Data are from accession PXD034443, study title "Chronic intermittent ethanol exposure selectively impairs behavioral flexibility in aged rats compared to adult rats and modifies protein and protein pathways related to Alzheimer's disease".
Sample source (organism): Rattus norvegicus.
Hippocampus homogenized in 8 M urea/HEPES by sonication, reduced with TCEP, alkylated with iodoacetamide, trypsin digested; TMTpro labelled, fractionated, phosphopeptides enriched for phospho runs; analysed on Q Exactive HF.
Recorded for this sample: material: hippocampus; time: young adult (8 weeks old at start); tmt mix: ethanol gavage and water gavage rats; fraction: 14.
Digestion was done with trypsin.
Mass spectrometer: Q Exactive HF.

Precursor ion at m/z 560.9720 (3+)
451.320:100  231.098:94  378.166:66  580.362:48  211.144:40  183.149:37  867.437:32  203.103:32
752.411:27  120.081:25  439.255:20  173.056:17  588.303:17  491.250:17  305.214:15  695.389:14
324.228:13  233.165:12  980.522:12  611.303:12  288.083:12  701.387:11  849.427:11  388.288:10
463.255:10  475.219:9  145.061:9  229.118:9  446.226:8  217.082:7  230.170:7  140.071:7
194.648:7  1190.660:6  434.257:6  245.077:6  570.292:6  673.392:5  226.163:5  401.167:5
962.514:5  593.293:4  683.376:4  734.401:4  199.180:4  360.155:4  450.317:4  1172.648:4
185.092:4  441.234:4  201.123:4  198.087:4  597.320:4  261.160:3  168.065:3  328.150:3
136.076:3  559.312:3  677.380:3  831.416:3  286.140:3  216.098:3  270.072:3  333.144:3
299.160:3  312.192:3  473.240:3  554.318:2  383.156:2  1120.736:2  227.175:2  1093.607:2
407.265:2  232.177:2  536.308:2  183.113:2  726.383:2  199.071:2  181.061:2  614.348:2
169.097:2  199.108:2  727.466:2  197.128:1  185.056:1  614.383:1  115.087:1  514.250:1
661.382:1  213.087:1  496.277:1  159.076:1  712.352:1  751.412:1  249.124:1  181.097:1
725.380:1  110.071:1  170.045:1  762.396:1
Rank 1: TEFIPLLDGDEK(+304.21) - 99%
PTMs: a TMTpro tag on K12
Monoisotopic mass: 1679.8943 Da
Precursor mass error: -0.1 ppm
Bonds covered: 10 of 11
From protein: Microtubule-associated protein 4 (Map4, Q5M7W5)
Position in protein: 45-56
Organism: Rattus norvegicus
Precursor neutral mass: 1679.894 Da
Peaks accounted for:
immonium F: 120.081
internal-DG-CO: 145.061
internal-DG: 173.056
internal-IP-CO: 183.149
internal-LL-CO: 199.180
internal-LD-CO: 201.123
a2: 203.103
internal-IP: 211.144
b2-H2O: 213.087
internal-DE-CO: 217.082
y1^2+: 226.163
internal-LL: 227.175
internal-LD: 229.118
b2: 231.098
internal-FI-CO: 233.165
internal-DE: 245.077
internal-FI: 261.160
internal-LDG: 286.140
internal-DGD: 288.083
cleaved tag: 305.214
internal-IPL: 324.228
b3-H2O: 360.155
b3: 378.166
internal-LDGD: 401.167
internal-PLLD: 439.255
y1: 451.320
a4: 463.255
b4-H2O: 473.240
b4: 491.250
internal-PLLDG: 496.277
b5-H2O: 570.292
y2: 580.362
b5: 588.303
internal-PLLDGD: 611.303
a6: 673.392
y3-H2O: 677.380
b6-H2O: 683.376
y3: 695.389
b6: 701.387
y4-H2O: 734.401
y4: 752.411
y5-H2O: 849.427
y5: 867.437
y6-H2O: 962.514
y6: 980.522
y7: 1093.607
y8-H2O: 1172.648
y8: 1190.660